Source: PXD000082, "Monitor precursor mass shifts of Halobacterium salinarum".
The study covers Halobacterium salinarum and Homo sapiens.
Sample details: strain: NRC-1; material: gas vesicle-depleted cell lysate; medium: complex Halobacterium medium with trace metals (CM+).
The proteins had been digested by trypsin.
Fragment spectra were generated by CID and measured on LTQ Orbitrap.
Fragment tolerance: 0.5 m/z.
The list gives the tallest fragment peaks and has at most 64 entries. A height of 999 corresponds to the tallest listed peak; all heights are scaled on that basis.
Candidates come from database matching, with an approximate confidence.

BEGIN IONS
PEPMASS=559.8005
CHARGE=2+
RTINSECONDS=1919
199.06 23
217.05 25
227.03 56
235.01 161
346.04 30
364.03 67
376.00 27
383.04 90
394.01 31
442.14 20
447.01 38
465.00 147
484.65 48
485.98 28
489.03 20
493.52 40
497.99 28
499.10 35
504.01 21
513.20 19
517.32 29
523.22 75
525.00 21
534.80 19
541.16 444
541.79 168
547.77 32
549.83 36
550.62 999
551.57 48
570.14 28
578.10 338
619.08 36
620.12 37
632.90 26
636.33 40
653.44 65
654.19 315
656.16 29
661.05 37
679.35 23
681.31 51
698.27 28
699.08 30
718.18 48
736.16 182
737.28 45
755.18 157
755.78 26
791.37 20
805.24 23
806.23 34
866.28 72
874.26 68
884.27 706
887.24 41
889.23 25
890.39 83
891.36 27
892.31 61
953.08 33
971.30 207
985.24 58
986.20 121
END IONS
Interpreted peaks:
- y2 +SE, 235.01
- y3 +E, 364.03
- y4 +T, 465.00
- y5 +L, 578.10
- y7 +GT, 736.16
- y9 +GV, 892.31
- b2 +LI, 227.03
- b4 +GV, 383.04
- b6 +GT, 541.16
- b7 +L, 654.19
- b8 +T, 755.18
- b9 +E, 884.27
- b10 +S, 971.30
- y3-H2O, 346.04
- y4-H2O, 447.01
- y6-H2O, 661.05
- y7-H2O, 718.18
- y9-H2O, 874.26
- b6-H2O, 523.22
- b7-H2O, 636.33
- b9-H2O, 866.28
- a2, 199.06
- precursor-H2O^2, 550.62
Putative peptide: LIGVGTLTESE [firm, 99%]
PTMs: none | Elemental formula: C48H83N11O19 | Theoretical neutral mass: 1117.5867 Da | Precursor error: -0.2 ppm | Bonds covered: 7 of 10 | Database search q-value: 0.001 | From protein: Translation initiation factor 2 subunit gamma (eif2g, Q9HNK9) | Observed mass: 1117.586 Da | Order not shown by the fragments: G3-V4, G5-T6